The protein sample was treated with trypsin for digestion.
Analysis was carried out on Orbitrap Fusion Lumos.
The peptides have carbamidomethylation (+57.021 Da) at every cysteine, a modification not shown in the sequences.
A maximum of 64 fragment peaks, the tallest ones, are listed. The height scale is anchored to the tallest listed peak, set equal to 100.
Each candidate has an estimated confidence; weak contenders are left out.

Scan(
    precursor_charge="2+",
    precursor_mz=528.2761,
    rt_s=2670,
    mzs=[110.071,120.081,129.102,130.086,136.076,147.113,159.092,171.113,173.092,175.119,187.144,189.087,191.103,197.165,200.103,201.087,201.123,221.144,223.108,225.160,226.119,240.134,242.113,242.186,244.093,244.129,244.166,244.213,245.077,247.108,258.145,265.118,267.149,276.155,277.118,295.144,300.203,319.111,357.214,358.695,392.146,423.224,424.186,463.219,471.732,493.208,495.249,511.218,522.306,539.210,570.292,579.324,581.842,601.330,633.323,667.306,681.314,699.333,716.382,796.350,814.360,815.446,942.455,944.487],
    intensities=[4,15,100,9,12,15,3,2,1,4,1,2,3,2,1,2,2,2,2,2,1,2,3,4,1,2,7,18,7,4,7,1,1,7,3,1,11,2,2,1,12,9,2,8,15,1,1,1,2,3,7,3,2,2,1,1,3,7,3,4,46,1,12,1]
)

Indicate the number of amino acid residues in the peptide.
The peptide is 8 residues long.

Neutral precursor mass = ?
Evaluating 2 × (m/z − 1.00728) gives 1054.538 Da.

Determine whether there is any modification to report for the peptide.
Nope.

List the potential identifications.
1. LKDEFFEK - 99%

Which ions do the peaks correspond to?
147.113: y1
276.155: y2
423.224: y3
570.292: y4
699.333: y5
814.360: y6
942.455: y7
471.732: y7^2
242.186: b2
357.214: b3
633.323: b5
129.102: y1-H2O
130.086: y1-NH3
258.145: y2-H2O
796.350: y6-H2O
463.219: y7-NH3^2
225.160: b2-NH3
244.129: internal KD
245.077: internal DE
267.149: internal FF-CO
277.118: internal EF
295.144: internal FF
392.146: internal DEF
424.186: internal EFF
539.210: internal DEFF
120.081: imm F

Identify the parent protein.
Tubulin beta chain (EHI_049920, C4LUJ0), residues 154 to 161.

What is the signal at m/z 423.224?
m/z 423.224 is assigned as y3, that is, the last 3 residues (FEK), charge 1+.